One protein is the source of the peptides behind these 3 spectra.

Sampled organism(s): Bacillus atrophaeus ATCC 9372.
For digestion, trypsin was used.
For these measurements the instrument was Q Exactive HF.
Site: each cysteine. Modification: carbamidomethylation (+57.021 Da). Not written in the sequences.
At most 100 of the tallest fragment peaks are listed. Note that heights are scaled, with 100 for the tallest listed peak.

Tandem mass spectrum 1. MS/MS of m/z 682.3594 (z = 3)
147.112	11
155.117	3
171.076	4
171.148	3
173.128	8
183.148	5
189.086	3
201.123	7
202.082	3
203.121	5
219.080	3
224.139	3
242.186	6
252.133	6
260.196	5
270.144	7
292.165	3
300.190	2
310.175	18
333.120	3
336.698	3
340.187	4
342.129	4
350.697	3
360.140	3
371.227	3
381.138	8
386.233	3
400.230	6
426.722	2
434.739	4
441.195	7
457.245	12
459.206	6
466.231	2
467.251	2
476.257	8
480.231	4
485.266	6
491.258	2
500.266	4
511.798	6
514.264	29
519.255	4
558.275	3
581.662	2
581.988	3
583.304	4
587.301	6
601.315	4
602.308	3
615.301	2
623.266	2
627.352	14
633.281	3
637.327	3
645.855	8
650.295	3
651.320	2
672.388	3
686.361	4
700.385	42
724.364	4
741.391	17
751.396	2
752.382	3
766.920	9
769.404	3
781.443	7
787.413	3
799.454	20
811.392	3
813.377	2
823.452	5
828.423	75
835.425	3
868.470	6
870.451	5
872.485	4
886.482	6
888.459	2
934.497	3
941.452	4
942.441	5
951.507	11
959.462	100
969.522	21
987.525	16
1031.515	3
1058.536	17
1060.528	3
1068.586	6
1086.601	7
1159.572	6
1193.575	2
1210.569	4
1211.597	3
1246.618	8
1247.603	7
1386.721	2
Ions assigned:
| m/z | ion |
|---|---|
| 147.112 | y1 +K |
| 310.175 | y2 +Y |
| 457.245 | y3 +F |
| 514.264 | y4 +G |
| 627.352 | y5 +L |
| 741.391 | y6 +N |
| 828.423 | y7 +S |
| 959.462 | y8 +M |
| 480.231 | y8++ |
| 1058.536 | y9 +V |
| 1159.572 | y10 +T |
| 1246.618 | y11 +S |
| 242.186 | b2 +LK |
| 371.227 | b3 +E |
| 500.266 | b4 +E |
| 601.315 | b5 +T |
| 700.385 | b6 +V |
| 350.697 | b6++ |
| 799.454 | b7 +V |
| 400.230 | b7++ |
| 886.482 | b8 +S |
| 987.525 | b9 +T |
| 1086.601 | b10 +V |
| 292.165 | y2-H2O |
| 724.364 | y6-NH3 |
| 811.392 | y7-NH3 |
| 941.452 | y8-H2O |
| 942.441 | y8-NH3 |
| 615.301 | y11-NH3++ |
| 583.304 | b5-H2O |
| 781.443 | b7-H2O |
| 868.470 | b8-H2O |
| 434.739 | b8-H2O++ |
| 969.522 | b9-H2O |
| 485.266 | b9-H2O++ |
| 1068.586 | b10-H2O |
| 672.388 | a6 |
| 171.076 | int. ST-H2O |
| 173.128 | int. TV-CO |
| 189.086 | int. ST |
| 201.123 | int. TV |
| 202.082 | int. SN |
| 219.080 | int. MS |
| 300.190 | int. TVV |
| 333.120 | int. MSN |
| 342.129 | int. EET-H2O |
| 360.140 | int. EET |
| 459.206 | int. EETV |
Call: LKEETVVSTVMSNLGFYK
Assignment confidence: 0.99

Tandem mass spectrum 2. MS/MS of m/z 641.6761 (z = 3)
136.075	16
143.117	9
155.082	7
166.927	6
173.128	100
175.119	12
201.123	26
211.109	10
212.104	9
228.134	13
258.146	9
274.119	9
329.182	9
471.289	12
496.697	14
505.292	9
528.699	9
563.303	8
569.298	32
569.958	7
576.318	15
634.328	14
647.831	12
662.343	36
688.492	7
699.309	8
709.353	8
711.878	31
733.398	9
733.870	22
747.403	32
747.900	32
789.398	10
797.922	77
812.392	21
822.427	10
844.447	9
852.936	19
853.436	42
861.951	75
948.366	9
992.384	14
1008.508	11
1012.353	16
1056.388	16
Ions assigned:
| m/z | ion |
|---|---|
| 505.292 | y4 |
| 634.328 | y5 +E |
| 733.398 | y6 +V |
| 576.318 | y9++ +RYV |
| 662.343 | y11++ +GD |
| 711.878 | y12++ +V |
| 747.403 | y13++ +A |
| 797.922 | y14++ +T |
| 861.951 | y15++ +Q |
| 201.123 | b2 +SI |
| 329.182 | b3 +Q |
| 789.398 | y14-NH3++ |
| 852.936 | y15-H2O++ |
| 853.436 | y15-NH3++ |
| 173.128 | a2 |
| 228.134 | int. AVG |
| 136.075 | Y immonium |
| 747.900 | y13++ iso1 |
Call: SIQTAVGDRYVVEAMRK
Assignment confidence: 0.99

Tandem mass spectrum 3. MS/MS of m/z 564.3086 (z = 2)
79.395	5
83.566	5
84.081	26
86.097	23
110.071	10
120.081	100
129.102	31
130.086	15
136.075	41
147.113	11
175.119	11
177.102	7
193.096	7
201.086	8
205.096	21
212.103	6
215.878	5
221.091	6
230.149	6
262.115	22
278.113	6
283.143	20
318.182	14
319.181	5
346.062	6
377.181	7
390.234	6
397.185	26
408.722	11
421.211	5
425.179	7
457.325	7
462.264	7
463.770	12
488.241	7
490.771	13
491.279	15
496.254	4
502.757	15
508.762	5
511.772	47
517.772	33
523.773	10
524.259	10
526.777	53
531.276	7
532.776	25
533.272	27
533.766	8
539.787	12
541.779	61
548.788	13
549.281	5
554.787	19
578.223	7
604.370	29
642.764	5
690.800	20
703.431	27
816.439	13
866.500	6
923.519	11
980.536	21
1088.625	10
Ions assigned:
| m/z | ion |
|---|---|
| 147.113 | y1 +K |
| 390.234 | y3 +KD |
| 491.279 | y4 +T |
| 604.370 | y5 +L |
| 703.431 | y6 +V |
| 866.500 | y7 +Y |
| 923.519 | y8 +G |
| 462.264 | y8++ |
| 980.536 | y9 +G |
| 490.771 | y9++ |
| 205.096 | b2 +FG |
| 262.115 | b3 +G |
| 425.179 | b4 +Y |
| 524.259 | b5 +V |
| 129.102 | y1-H2O |
| 130.086 | y1-NH3 |
| 177.102 | a2 |
| 397.185 | a4 |
| 496.254 | a5 |
| 278.113 | int. GGY |
| 377.181 | int. GGYV |
| 84.081 | K-NH3 immonium |
| 86.097 | L/I immonium |
| 120.081 | F immonium |
| 136.075 | Y immonium |
Call: FGGYVLTKDK
Assignment confidence: 0.99

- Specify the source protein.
  Phosphoglucosamine mutase (glmM, A0ABN3ZIP0).

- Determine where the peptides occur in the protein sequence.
  FGGYVLTKDK (29-38), LKEETVVSTVMSNLGFYK (275-292), SIQTAVGDRYVVEAMRK (301-317).

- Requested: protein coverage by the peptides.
  They account for 45 of the protein's 448 residues (10%).